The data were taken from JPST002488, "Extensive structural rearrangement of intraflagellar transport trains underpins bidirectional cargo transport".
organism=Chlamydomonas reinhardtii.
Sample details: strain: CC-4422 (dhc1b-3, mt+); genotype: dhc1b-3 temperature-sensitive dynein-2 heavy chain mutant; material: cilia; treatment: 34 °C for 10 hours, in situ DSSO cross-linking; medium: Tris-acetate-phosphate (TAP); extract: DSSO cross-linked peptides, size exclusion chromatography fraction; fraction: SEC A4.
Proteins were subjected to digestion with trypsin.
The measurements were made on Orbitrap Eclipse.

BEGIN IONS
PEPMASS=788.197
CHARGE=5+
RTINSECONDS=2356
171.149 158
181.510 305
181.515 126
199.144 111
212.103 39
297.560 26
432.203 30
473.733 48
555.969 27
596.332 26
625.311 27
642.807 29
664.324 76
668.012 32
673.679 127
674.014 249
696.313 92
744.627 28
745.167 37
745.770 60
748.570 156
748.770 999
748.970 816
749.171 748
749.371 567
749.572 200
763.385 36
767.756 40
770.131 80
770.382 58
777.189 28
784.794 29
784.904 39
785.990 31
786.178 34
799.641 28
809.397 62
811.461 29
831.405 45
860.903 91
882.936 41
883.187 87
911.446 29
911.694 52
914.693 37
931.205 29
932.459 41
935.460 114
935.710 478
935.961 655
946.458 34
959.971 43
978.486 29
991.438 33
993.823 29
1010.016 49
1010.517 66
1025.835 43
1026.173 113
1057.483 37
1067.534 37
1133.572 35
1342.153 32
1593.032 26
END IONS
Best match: VVPNMLAHPPFDKEEVDPEGRPFYLLHLTYPC[+57.0215]R
Match probability: 0.90
Theoretical neutral mass: 3935.9491 Da; Cleavages seen: 8 of 32; Measured neutral mass: 3935.949 Da; Order not shown by the fragments: P3-H8, P9-V16, P18-L26, T29-Y30, P31-R33
Matched peaks: {"y3": 432.203, "y5": 696.313, "y6": 809.397, "y7": 946.458, "y7(2+)": 473.733, "y16(2+)": 1010.016, "y16(3+)": 673.679, "y17(2+)": 1067.534, "y25(3+)": 1025.835, "y31(5+)": 748.570, "b2": 199.144, "b17(2+)": 959.971, "a2": 171.149, "prec-NH3(5+)": 784.794, "y16(3+)+i": 674.014, "y16(2+)+i": 1010.517, "y25(3+)+i": 1026.173}